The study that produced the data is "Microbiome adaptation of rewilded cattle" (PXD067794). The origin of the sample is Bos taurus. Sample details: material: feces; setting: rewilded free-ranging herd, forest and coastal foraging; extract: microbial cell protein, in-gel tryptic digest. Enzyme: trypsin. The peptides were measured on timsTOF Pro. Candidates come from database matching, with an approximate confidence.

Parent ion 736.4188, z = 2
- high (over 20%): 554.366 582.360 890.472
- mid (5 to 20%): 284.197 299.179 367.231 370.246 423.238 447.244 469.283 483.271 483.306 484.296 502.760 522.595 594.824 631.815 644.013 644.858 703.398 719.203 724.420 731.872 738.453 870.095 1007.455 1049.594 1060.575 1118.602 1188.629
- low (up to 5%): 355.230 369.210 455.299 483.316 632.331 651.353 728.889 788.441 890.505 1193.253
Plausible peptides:
- (ac)-KLQAVMETLLQR [moderate, 65%]
- K(ac)LQAVMETLLQR [very low, 25%]
Localization is not certain.
From protein: AT-rich interactive domain-containing protein 3 (ARID3A, E1BGZ3); Residues: 2-13; Organism: Bos taurus; Precursor neutral mass: 1470.823 Da
Fragment matches for the first candidate: y(7) = 890.47 | y(9) = 1060.58 | y(10) = 1188.63 | y(10)^2 = 594.82 | y(11)^2 = 651.35 | b(2) = 284.20 | b(5) = 582.36 | a(5) = 554.37 | internal LLQ = 355.23